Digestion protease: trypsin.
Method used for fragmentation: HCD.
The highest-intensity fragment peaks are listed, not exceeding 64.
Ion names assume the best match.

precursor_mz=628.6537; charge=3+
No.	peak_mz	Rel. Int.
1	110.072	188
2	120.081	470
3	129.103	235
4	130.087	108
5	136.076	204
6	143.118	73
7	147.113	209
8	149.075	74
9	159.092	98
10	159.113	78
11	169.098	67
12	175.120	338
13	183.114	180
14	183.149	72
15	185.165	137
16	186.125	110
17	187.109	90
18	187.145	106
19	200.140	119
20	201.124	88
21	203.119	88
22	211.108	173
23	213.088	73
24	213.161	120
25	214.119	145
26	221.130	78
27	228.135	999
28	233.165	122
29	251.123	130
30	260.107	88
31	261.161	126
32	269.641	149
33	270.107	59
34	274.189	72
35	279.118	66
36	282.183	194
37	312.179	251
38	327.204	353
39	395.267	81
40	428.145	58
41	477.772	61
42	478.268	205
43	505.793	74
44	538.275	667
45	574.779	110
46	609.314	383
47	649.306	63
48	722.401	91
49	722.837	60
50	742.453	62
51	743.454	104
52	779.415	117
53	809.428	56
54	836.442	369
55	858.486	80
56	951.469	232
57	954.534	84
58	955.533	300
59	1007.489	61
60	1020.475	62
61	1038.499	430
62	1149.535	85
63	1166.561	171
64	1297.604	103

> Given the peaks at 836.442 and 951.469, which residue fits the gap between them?
The step is 115.027; aspartate (D) has residue mass 115.027 and matches it.

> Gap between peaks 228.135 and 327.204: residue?
The distance between the peaks is 99.069, which fits the residue mass of valine (V), 99.068.

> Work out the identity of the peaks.
175.120 is y1 +R | 312.179 is y2 +H | 538.275 is y4 +PE | 269.641 is y4++ | 609.314 is y5 +A | 722.401 is y6 +L | 779.415 is y7 +G | 836.442 is y8 +G | 951.469 is y9 +D | 1038.499 is y10 +S | 1166.561 is y11 +Q | 1297.604 is y12 +M | 649.306 is y12++ | 722.837 is y13++ +F | 228.135 is b2 +LN | 327.204 is b3 +V | 1149.535 is y11-NH3 | 574.779 is y11-H2O++ | 211.108 is b2-NH3 | 200.140 is a2 | 169.098 is internal AP | 185.165 is internal VL-CO | 186.125 is internal NV-CO | 213.161 is internal VL | 214.119 is internal NV | 233.165 is internal LF-CO | 251.123 is internal FM-CO | 260.107 is internal MQ | 261.161 is internal LF | 279.118 is internal FM | 282.183 is internal LAP | 110.072 is immonium H | 120.081 is immonium F

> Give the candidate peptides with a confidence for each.
LNVLFMQSDGGLAPEHR
Chance of being right: 99%